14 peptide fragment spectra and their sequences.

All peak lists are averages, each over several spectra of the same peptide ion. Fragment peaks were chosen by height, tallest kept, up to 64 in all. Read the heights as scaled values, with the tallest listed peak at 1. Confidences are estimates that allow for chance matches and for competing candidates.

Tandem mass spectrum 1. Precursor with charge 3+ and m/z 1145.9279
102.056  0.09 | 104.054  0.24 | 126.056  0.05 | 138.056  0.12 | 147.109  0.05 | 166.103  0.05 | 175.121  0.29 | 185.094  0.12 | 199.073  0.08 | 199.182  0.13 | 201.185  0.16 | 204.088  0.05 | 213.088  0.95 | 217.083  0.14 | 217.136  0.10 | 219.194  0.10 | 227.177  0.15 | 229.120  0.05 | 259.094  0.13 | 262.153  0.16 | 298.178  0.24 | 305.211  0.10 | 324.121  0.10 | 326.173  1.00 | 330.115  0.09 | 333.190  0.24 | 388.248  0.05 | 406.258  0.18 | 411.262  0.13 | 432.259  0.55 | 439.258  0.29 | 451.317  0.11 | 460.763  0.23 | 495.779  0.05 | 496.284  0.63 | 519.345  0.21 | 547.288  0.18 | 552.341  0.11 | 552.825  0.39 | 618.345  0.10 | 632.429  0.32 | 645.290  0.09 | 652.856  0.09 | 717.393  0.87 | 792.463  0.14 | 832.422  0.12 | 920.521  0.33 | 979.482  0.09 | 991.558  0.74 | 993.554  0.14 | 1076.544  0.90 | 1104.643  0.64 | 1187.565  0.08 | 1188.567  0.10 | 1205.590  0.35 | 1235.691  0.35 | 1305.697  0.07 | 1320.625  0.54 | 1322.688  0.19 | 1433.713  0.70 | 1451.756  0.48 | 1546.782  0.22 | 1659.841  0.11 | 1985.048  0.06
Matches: {"[iTRAQ8plex]-TLLC[Carbamidomethyl]QALMSEPDLLILDEPFDGLDVASR": "99%"}
PTMs: an iTRAQ 8-plex tag on the N-terminus and carbamidomethylation on C4
Chemical formula: C144[13C]7H247N36[15N]O49S2
Cleavages seen: 23 of 27
Peak annotations:
102.056: Imm-E
104.054: Imm-M
175.121: y1
185.094: internal PD-CO
199.073: internal SE-H2O
199.182: internal LL-CO
213.088: internal PD
217.083: internal SE
227.177: internal LL
229.120: internal DL
262.153: y2
305.211: whole tag
326.173: internal PDL
333.190: y3
406.258: b1
432.259: y4
439.258: internal PDLL
519.345: b2
547.288: y5
552.341: internal PDLLI
632.429: b3
645.290: internal PFDGLD
717.393: y7
792.463: b4
832.422: y8
920.521: b5
979.482: y9
991.558: b6
1076.544: y10
1104.643: b7
1187.565: y11-H2O
1188.567: y11-NH3
1205.590: y11
1235.691: b8
1305.697: b9-NH3
1320.625: y12
1433.713: y13
1451.756: b10
1546.782: y14
1659.841: y15
1985.048: y18

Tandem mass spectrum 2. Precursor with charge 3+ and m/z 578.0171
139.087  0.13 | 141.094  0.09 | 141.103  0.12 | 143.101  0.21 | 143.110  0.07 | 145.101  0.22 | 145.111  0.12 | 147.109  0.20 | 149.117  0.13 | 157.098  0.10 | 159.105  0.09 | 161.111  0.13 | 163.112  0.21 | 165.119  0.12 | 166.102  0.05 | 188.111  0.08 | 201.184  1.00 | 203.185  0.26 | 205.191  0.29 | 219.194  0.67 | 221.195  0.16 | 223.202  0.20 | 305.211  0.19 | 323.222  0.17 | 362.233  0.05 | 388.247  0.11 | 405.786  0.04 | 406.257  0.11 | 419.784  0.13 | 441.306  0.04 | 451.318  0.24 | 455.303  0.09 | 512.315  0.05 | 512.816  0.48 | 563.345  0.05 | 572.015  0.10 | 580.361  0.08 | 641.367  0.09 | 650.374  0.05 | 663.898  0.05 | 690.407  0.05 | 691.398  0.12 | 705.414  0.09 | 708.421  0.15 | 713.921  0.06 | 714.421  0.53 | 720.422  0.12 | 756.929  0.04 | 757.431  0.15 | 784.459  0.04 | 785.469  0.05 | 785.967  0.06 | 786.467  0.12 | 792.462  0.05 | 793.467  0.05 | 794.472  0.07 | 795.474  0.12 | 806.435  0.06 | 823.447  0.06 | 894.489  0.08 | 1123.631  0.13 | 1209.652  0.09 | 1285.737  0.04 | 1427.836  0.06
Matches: {"[iTRAQ8plex]-TK[iTRAQ8plex]ADQEK[iTRAQ8plex]": "99%"}
PTMs: an iTRAQ 8-plex tag on the N-terminus, an iTRAQ 8-plex tag on K2 and an iTRAQ 8-plex tag on K7
Chemical formula: C54[13C]21H130N19[15N]3O23
Cleavages seen: 6 of 6
Peak annotations:
305.211: whole tag
406.257: b1
419.784: b2++
451.318: y1
455.303: b3++
512.816: b4++
572.015: precursor-H2O+++
580.361: y2
641.367: b6++
663.898: y6++
690.407: y3-H2O
691.398: y3-NH3
708.421: y3
823.447: y4
894.489: y5

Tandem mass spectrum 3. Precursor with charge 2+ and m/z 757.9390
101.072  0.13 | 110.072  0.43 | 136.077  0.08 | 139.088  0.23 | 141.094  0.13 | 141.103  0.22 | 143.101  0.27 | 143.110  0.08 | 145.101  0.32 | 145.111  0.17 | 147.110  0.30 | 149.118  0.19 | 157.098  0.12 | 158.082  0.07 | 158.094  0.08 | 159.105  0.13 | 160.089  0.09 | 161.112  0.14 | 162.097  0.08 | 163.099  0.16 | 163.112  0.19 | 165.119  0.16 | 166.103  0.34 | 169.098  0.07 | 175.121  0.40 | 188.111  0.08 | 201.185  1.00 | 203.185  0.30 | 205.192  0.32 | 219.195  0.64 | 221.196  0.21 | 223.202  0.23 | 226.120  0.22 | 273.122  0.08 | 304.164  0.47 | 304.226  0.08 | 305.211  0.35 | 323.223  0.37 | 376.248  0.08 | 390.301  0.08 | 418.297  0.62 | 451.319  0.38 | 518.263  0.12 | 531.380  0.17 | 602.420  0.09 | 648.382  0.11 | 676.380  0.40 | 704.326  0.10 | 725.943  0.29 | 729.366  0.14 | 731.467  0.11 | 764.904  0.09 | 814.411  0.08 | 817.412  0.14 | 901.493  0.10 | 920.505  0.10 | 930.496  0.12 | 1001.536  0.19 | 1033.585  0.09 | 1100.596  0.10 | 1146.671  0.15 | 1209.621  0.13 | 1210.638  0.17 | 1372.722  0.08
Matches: {"[iTRAQ8plex]-LIAEAM[Oxidation]DK[iTRAQ8plex]": "90%"}
PTMs: an iTRAQ 8-plex tag on the N-terminus, oxidation on M6 and an iTRAQ 8-plex tag on K8
Chemical formula: C52[13C]14H115N15[15N]2O20S
Cleavages seen: 5 of 7
Peak annotations:
305.211: whole tag
390.301: a1
418.297: b1
451.319: y1
531.380: b2
602.420: b3
725.943: precursor-CH4SO++
731.467: b4
920.505: y6-CH4SO
1033.585: y7-CH4SO

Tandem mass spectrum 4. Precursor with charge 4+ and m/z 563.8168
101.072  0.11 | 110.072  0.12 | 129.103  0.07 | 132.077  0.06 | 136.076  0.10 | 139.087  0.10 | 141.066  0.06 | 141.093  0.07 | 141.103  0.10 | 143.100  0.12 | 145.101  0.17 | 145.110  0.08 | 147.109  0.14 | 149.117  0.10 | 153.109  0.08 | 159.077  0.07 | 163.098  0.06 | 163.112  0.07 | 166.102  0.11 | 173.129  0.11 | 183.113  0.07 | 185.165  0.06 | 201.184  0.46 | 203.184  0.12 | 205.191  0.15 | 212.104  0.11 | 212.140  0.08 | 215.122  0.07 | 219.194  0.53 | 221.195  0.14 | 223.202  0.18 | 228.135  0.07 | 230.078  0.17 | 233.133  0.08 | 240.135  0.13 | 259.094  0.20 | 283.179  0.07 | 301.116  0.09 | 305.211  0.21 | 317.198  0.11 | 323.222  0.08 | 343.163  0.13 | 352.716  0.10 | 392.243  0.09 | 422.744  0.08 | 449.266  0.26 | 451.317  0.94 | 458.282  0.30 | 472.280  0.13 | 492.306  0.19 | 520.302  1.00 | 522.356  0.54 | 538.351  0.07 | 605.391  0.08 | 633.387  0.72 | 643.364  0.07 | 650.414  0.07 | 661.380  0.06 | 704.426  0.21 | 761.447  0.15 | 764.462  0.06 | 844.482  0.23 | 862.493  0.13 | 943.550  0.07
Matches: {"[iTRAQ8plex]-SGALAGTVLNDANNQAK[iTRAQ8plex]": "99%"}
PTMs: an iTRAQ 8-plex tag on the N-terminus and an iTRAQ 8-plex tag on K17
Chemical formula: C81[13C]14H162N28[15N]2O32
Cleavages seen: 11 of 16
Peak annotations:
101.072: Imm-Q
141.066: internal GT-H2O
159.077: internal GT
228.135: internal LN
230.078: internal ND
301.116: internal NDA
305.211: whole tag
317.198: y3-NH3++
343.163: internal LND
392.243: b1
449.266: b2
451.317: y1
492.306: a3
520.302: b3
522.356: y2
605.391: a4
633.387: b4
650.414: y3
704.426: b5
761.447: b6
764.462: y4
844.482: b7-H2O
862.493: b7
943.550: b8-H2O

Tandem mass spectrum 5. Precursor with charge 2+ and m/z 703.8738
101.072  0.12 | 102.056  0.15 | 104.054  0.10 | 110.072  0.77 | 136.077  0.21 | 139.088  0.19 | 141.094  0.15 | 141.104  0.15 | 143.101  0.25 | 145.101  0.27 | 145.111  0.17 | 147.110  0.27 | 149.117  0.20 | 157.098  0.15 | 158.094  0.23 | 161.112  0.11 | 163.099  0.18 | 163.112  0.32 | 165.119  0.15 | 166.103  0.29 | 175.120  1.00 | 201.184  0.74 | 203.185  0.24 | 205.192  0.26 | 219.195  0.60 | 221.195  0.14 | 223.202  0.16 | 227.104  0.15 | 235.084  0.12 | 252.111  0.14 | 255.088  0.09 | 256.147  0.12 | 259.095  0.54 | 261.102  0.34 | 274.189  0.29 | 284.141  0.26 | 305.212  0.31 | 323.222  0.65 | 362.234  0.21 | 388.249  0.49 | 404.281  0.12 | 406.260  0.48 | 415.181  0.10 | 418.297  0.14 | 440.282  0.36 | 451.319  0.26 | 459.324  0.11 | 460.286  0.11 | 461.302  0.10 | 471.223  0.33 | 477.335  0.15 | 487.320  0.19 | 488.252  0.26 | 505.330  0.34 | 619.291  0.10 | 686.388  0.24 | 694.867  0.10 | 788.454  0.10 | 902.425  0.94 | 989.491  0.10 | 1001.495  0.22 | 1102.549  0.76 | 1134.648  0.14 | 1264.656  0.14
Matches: {"[iTRAQ8plex]-TVPWMPSER": "99%"}
PTMs: an iTRAQ 8-plex tag on the N-terminus
Chemical formula: C56[13C]7H99N16[15N]O17S
Cleavages seen: 5 of 8
Peak annotations:
102.056: Imm-E
104.054: Imm-M
158.094: y1-NH3
175.120: y1
305.212: whole tag
406.260: b1
415.181: internal PWM
471.223: y4-NH3
477.335: a2
487.320: b2-H2O
488.252: y4
505.330: b2
619.291: y5
694.867: precursor-H2O++
788.454: b4
902.425: y7
1001.495: y8

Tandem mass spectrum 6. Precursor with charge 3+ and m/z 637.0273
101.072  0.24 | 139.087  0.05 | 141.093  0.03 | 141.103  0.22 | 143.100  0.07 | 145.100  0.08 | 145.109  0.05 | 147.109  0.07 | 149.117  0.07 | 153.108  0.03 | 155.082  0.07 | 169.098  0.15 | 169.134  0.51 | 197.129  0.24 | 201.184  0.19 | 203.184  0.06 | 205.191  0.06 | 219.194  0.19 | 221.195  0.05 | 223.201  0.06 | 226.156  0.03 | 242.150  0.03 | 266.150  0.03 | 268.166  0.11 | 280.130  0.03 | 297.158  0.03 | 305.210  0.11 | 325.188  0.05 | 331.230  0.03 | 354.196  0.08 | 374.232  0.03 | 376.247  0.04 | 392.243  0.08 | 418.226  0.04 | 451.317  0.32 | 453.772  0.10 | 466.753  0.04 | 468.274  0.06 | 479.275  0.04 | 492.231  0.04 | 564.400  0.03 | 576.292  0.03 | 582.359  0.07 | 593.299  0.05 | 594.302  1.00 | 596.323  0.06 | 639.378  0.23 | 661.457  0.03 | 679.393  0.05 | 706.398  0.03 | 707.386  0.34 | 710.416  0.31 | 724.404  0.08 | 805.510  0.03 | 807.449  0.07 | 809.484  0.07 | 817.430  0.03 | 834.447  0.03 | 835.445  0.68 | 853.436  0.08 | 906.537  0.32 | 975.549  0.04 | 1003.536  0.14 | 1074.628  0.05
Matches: {"[iTRAQ8plex]-SSDIQPAPVAGMK[iTRAQ8plex]": "99%"}
PTMs: an iTRAQ 8-plex tag on the N-terminus and an iTRAQ 8-plex tag on K13
Chemical formula: C69[13C]14H141N21[15N]2O25S
Cleavages seen: 11 of 12
Peak annotations:
101.072: Imm-Q
141.103: internal PA-CO
169.098: internal PA
169.134: internal PV-CO
197.129: internal PV
242.150: internal IQ
266.150: internal PAP
268.166: internal APV
297.158: internal QPA
305.210: whole tag
325.188: internal PVAG
392.243: b1
451.317: y1
453.772: y6++
479.275: b2
576.292: b3-H2O
582.359: y2
594.302: b3
639.378: y3
679.393: a4
707.386: b4
710.416: y4
807.449: a5
809.484: y5
817.430: b5-H2O
835.445: b5
906.537: y6
975.549: a7
1003.536: b7
1074.628: y8

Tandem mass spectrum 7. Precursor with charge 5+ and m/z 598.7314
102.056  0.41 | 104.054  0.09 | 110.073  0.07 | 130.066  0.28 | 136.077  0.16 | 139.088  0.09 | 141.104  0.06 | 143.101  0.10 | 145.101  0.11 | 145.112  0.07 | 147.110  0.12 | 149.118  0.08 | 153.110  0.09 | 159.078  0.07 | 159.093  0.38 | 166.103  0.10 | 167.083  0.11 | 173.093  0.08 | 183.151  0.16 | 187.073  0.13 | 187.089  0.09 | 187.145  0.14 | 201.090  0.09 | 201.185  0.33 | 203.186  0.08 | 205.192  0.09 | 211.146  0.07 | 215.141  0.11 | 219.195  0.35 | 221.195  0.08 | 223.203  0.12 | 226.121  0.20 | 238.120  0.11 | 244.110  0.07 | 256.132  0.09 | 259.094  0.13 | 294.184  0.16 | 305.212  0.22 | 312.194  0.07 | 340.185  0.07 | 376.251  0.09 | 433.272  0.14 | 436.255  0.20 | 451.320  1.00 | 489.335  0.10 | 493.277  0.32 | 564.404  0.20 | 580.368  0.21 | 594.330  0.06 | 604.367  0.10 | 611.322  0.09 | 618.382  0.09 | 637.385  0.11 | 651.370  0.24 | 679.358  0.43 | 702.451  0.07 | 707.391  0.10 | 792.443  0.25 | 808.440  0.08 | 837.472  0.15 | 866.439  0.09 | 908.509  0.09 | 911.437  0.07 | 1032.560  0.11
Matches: {"[iTRAQ8plex]-MGWLPSAPQLGTNPLTIAGEAEK[iTRAQ8plex]": "90%"}
PTMs: an iTRAQ 8-plex tag on the N-terminus and an iTRAQ 8-plex tag on K23
Chemical formula: C120[13C]14H217N33[15N]2O39S
Cleavages seen: 8 of 22
Peak annotations:
102.056: Imm-E
104.054: Imm-M
159.093: Imm-W
238.120: internal PSA-H2O
256.132: internal PSA
294.184: internal PLT-H2O
305.212: whole tag
312.194: internal PLT
436.255: b1
451.320: y1
493.277: b2
580.368: y2
594.330: internal PSAPQL
611.322: internal PQLGTN
651.370: a3
679.358: b3
792.443: b4
837.472: y5
908.509: y6

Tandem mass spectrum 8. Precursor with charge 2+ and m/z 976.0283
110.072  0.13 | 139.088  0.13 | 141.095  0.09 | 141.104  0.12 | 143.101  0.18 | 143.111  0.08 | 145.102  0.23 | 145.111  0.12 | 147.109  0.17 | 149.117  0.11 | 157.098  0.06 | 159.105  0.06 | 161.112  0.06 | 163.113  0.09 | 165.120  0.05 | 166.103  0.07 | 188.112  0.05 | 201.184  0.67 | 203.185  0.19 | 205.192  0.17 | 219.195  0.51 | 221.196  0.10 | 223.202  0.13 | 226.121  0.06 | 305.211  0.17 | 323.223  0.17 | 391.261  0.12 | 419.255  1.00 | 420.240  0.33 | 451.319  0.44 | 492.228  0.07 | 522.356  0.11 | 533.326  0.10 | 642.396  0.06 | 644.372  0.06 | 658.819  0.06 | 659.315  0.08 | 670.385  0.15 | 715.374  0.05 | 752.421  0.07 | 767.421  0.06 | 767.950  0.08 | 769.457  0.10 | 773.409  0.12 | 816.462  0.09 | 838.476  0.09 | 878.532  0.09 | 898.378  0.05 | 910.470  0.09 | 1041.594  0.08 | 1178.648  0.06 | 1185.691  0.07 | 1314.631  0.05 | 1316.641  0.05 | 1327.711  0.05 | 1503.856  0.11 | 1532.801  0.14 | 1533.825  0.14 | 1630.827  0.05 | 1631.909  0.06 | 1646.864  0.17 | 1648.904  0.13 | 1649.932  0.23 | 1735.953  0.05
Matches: {"[iTRAQ8plex]-NPQEHYNELAK[iTRAQ8plex]": "99%"}
PTMs: an iTRAQ 8-plex tag on the N-terminus and an iTRAQ 8-plex tag on K11
Chemical formula: C72[13C]14H135N23[15N]2O26
Cleavages seen: 8 of 10
Peak annotations:
110.072: Imm-H
305.211: whole tag
391.261: a1
419.255: b1
451.319: y1
492.228: internal PQEH
522.356: y2
644.372: b3
658.819: b8++
659.315: b8++ isotope
773.409: b4
878.532: y5
910.470: b5
1041.594: y6
1178.648: y7
1316.641: b8
1532.801: y10
1533.825: y10 isotope

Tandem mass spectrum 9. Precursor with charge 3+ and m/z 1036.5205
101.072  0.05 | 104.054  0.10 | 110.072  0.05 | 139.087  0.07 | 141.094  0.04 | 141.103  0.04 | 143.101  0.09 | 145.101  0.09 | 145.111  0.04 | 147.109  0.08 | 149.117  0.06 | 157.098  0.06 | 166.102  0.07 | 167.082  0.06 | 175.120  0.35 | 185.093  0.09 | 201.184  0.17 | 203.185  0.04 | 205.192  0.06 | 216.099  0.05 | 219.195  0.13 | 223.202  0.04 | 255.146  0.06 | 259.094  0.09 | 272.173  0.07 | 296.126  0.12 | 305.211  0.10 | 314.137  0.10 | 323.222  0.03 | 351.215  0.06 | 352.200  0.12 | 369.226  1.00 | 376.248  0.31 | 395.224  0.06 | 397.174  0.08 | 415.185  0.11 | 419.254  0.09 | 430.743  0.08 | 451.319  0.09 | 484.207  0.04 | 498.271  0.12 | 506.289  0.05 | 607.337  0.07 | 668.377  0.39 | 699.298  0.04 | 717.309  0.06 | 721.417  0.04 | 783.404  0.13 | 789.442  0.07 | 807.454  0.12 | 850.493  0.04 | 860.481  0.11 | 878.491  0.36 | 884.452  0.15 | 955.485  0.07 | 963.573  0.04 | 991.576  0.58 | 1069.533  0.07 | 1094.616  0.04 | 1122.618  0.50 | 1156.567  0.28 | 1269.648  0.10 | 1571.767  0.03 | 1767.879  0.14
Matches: {"[iTRAQ8plex]-NSTLSALMPSETSSQISNATN[Deamidated]GIEPPR": "99%"}
PTMs: an iTRAQ 8-plex tag on the N-terminus and deamidation on N21
Chemical formula: C122[13C]7H215N36[15N]O49S
Cleavages seen: 19 of 26
Peak annotations:
101.072: Imm-Q
104.054: Imm-M
157.098: internal PS-CO
167.082: internal PS-H2O
175.120: y1
185.093: internal PS
216.099: internal SQ
255.146: y2-NH3
272.173: y2
296.126: internal PSE-H2O
305.211: whole tag
314.137: internal PSE
351.215: y3-H2O
352.200: y3-NH3
369.226: y3
415.185: internal PSET
419.254: b1
498.271: y4
506.289: b2
607.337: b3
668.377: y6
783.404: y7
789.442: b5-H2O
807.454: b5
850.493: a6
860.481: b6-H2O
878.491: b6
884.452: y8
955.485: y9
963.573: a7
991.576: b7
1069.533: y10
1094.616: a8
1122.618: b8
1156.567: y11
1269.648: y12
1571.767: y15

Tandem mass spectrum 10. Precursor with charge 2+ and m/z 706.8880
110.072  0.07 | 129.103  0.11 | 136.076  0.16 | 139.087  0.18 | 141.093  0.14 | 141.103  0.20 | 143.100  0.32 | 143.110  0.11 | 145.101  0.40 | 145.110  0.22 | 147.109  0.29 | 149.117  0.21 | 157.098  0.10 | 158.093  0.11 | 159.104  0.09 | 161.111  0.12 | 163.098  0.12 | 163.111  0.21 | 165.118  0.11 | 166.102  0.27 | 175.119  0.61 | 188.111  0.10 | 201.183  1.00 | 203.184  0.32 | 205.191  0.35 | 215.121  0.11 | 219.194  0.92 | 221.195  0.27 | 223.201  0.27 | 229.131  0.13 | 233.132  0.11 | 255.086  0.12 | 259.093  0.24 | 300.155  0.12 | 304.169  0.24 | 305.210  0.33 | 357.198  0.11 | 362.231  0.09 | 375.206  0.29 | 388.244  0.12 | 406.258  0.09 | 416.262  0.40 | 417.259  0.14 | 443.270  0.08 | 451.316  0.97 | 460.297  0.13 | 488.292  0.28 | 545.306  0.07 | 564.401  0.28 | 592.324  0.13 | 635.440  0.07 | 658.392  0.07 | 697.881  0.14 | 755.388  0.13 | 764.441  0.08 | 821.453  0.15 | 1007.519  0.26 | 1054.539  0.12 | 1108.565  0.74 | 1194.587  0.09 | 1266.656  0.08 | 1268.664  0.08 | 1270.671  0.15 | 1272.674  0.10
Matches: {"[iTRAQ8plex]-TGEYLEGIAR": "99%"}
PTMs: an iTRAQ 8-plex tag on the N-terminus
Chemical formula: C55[13C]7H101N16[15N]O20
Cleavages seen: 7 of 9
Peak annotations:
136.076: Imm-Y
158.093: y1-NH3
175.119: y1
229.131: y2-NH3
305.210: whole tag
406.258: b1
416.262: y4
417.259: y4 isotope
545.306: y5
592.324: b3
658.392: y6
697.881: precursor-H2O++
755.388: b4
821.453: y7
1007.519: y9
1054.539: b7

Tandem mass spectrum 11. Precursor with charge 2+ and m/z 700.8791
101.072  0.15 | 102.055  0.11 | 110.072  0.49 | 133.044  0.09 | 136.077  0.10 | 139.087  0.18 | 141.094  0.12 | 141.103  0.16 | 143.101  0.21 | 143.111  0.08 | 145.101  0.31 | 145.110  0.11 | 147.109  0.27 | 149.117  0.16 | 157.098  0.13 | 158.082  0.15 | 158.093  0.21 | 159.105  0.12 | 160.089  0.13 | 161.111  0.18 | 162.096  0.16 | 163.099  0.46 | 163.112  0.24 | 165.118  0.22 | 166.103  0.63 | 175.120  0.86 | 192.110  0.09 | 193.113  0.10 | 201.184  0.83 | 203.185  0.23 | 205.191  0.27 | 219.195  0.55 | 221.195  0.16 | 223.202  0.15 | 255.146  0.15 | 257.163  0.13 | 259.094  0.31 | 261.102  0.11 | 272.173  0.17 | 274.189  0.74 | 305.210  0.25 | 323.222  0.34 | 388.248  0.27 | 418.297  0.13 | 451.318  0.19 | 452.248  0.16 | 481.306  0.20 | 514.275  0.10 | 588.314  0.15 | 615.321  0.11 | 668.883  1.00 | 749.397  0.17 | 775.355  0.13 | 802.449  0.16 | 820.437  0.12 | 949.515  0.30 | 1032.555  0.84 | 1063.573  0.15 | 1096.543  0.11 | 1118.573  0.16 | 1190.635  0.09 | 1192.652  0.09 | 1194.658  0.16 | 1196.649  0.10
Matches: {"[iTRAQ8plex]-M[Oxidation]FTINAEVR": "99%"}
PTMs: an iTRAQ 8-plex tag on the N-terminus and oxidation on M1
Chemical formula: C54[13C]7H101N16[15N]O18S
Cleavages seen: 5 of 8
Peak annotations:
102.055: Imm-E
158.093: y1-NH3
175.120: y1
257.163: y2-NH3
274.189: y2
305.210: whole tag
452.248: b1
588.314: y5
668.883: precursor-CH4SO++
802.449: y7
949.515: y8
1063.573: b7-CH4SO

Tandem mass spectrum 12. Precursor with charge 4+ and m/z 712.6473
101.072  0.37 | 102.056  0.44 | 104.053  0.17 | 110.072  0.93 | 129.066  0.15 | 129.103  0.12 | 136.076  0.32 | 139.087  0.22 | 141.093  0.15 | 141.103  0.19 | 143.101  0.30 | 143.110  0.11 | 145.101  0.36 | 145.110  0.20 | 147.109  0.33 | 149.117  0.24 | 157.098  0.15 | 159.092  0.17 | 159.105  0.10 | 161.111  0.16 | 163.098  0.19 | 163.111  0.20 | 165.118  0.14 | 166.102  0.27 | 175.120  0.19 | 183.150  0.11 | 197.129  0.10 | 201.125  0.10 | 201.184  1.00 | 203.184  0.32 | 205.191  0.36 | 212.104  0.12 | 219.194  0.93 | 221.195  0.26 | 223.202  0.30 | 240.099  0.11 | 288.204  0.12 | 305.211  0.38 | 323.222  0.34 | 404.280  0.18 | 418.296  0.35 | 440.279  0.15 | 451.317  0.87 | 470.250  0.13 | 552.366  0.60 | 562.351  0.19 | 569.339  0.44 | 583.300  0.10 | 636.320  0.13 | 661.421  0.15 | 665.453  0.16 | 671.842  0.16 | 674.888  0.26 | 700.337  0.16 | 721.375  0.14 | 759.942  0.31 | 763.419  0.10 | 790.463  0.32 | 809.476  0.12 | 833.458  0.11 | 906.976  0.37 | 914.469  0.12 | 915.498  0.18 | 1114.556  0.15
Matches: {"[iTRAQ8plex]-LSGVEVSGNLAGHSAEIEQLTK[iTRAQ8plex]": "90%"}
PTMs: an iTRAQ 8-plex tag on the N-terminus and an iTRAQ 8-plex tag on K22
Chemical formula: C109[13C]14H207N33[15N]2O41
Cleavages seen: 9 of 21
Peak annotations:
101.072: Imm-Q
102.056: Imm-E
110.072: Imm-H
305.211: whole tag
418.296: b1
451.317: y1
552.366: y2
562.351: b3
661.421: b4
665.453: y3
763.419: b13++
790.463: b5
833.458: b15-H2O++
906.976: b16++

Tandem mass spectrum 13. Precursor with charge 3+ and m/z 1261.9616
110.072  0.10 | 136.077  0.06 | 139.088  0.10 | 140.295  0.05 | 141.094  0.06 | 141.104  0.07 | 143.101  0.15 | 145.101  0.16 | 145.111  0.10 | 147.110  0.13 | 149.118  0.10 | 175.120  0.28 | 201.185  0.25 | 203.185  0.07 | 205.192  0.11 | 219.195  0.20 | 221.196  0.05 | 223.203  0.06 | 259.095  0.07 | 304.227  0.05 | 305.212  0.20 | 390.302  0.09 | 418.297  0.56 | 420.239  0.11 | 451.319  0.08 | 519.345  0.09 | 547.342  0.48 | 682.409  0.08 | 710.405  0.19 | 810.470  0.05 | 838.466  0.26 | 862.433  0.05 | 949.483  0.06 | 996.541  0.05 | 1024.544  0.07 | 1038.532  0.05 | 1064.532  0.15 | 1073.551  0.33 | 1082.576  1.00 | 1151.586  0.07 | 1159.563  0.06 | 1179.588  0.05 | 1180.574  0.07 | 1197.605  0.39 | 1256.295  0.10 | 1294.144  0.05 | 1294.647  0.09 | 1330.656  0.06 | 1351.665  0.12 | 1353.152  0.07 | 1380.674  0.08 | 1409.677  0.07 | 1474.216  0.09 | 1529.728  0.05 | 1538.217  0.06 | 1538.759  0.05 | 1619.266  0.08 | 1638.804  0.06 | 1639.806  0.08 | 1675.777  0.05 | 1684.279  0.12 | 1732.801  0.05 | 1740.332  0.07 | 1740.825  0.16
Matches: {"[iTRAQ8plex]-LEYQWTNNIGDAHTIGTRPDN[Deamidated]GMLSLGVSYR": "90%"}
PTMs: an iTRAQ 8-plex tag on the N-terminus and deamidation on N21
Chemical formula: C158[13C]7H255N46[15N]O53S
Cleavages seen: 12 of 30
Peak annotations:
110.072: Imm-H
136.077: Imm-Y
175.120: y1
305.212: whole tag
390.302: a1
418.297: b1
519.345: a2
547.342: b2
682.409: a3
710.405: b3
810.470: a4
838.466: b4
862.433: y16++
996.541: a5
1024.544: b5
1064.532: y10-H2O
1073.551: y20++
1082.576: y10
1159.563: y22++
1179.588: y11-H2O
1180.574: y11-NH3
1197.605: y11
1256.295: precursor-NH3+++
1294.144: b20++
1294.647: y12-H2O
1351.665: b21++
1380.674: y26++
1409.677: y13
1619.266: y29++
1638.804: b11
1639.806: b11 isotope

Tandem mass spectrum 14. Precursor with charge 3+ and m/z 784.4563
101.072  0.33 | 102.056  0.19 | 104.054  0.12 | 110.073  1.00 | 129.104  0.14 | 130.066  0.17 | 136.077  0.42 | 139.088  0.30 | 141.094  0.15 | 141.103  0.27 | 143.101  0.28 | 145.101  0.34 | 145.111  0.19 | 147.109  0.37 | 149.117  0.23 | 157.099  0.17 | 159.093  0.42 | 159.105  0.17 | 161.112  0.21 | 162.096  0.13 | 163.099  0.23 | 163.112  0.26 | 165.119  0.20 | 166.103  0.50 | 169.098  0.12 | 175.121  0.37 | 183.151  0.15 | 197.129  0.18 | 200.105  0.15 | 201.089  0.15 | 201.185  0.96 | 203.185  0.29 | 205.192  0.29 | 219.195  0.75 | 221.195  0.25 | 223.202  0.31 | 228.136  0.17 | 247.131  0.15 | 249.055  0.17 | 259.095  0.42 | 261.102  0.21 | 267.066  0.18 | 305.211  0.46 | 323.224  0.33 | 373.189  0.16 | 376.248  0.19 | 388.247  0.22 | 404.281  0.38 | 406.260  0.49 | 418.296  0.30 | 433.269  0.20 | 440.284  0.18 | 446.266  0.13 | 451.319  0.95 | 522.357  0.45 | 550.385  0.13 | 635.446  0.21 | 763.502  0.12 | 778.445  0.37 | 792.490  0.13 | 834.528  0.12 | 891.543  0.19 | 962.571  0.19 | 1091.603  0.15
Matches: {"[iTRAQ8plex]-TPFQIAELNAQAQLAK[iTRAQ8plex]": "99%"}
PTMs: an iTRAQ 8-plex tag on the N-terminus and an iTRAQ 8-plex tag on K16
Chemical formula: C92[13C]14H175N27[15N]2O30
Cleavages seen: 10 of 15
Peak annotations:
101.072: Imm-Q
102.056: Imm-E
305.211: whole tag
406.260: b1
451.319: y1
522.357: y2
635.446: y3
763.502: y4
778.445: b4
834.528: y5
891.543: b5
962.571: b6
1091.603: b7

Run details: The origin of the sample is Escherichia coli. Acquired with HCD fragmentation.